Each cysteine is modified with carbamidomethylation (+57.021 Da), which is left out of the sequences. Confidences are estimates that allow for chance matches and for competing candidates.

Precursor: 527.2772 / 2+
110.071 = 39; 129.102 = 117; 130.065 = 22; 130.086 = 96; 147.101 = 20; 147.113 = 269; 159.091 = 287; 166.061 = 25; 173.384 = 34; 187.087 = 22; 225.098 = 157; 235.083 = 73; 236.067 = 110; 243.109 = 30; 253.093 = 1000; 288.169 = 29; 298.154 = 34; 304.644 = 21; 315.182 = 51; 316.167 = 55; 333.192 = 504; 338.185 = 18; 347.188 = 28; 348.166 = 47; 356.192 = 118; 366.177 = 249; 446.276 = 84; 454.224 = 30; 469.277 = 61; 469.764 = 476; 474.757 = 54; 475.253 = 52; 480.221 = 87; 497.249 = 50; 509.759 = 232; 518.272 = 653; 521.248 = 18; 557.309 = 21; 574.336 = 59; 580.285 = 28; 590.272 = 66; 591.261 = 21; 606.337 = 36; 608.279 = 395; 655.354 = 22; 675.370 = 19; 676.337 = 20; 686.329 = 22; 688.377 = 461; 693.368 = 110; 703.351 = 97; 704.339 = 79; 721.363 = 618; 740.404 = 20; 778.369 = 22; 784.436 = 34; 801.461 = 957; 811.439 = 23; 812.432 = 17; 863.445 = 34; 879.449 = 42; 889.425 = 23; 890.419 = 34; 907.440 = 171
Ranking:
1) DHLNQIWK - high
Monoisotopic mass: 1052.5403 Da; Error: -0.5 ppm; Intensity explained: 89%; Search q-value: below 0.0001; Protein: Transcription termination factor Rho (rho, A0A0D8FWA6); Measured neutral mass: 1052.540 Da; Residues whose order the peaks leave open: none
Explained peaks:
110.071 = 39 imm H; 129.102 = 117 y1-H2O; 130.065 = 22 ?; 130.086 = 96 y1-NH3; 147.101 = 20 ?; 147.113 = 269 y1; 159.091 = 287 imm W; 166.061 = 25 ?; 173.384 = 34 ?; 187.087 = 22 ?; 225.098 = 157 a2; 235.083 = 73 b2-H2O; 236.067 = 110 ?; 243.109 = 30 int. NQ; 253.093 = 1000 b2; 288.169 = 29 ?; 298.154 = 34 ?; 304.644 = 21 b5²⁺; 315.182 = 51 y2-H2O; 316.167 = 55 y2-NH3; 333.192 = 504 y2; 338.185 = 18 a3; 347.188 = 28 ?; 348.166 = 47 b3-H2O; 356.192 = 118 int. LNQ; 366.177 = 249 b3; 446.276 = 84 y3; 454.224 = 30 b7²⁺; 469.277 = 61 int. LNQI; 469.764 = 476 y7²⁺; 474.757 = 54 ?; 475.253 = 52 ?; 480.221 = 87 b4; 497.249 = 50 ?; 509.759 = 232 ?; 518.272 = 653 prec-H2O²⁺; 521.248 = 18 ?; 557.309 = 21 y4-NH3; 574.336 = 59 y4; 580.285 = 28 a5; 590.272 = 66 b5-H2O; 591.261 = 21 ?; 606.337 = 36 ?; 608.279 = 395 b5; 655.354 = 22 ?; 675.370 = 19 ?; 676.337 = 20 ?; 686.329 = 22 ?; 688.377 = 461 y5; 693.368 = 110 a6; 703.351 = 97 b6-H2O; 704.339 = 79 b6-NH3; 721.363 = 618 b6; 740.404 = 20 ?; 778.369 = 22 ?; 784.436 = 34 y6-NH3; 801.461 = 957 y6; 811.439 = 23 ?; 812.432 = 17 ?; 863.445 = 34 ?; 879.449 = 42 a7; 889.425 = 23 b7-H2O; 890.419 = 34 b7-NH3; 907.440 = 171 b7

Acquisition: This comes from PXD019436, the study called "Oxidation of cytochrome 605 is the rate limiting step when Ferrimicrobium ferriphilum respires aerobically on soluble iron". This one is from Ferrimicrobium acidiphilum DSM 19497. Sample conditions: strain: DSM 19497; material: cells. Digestion enzyme: trypsin. Fragmentation: HCD; instrument: Orbitrap Fusion.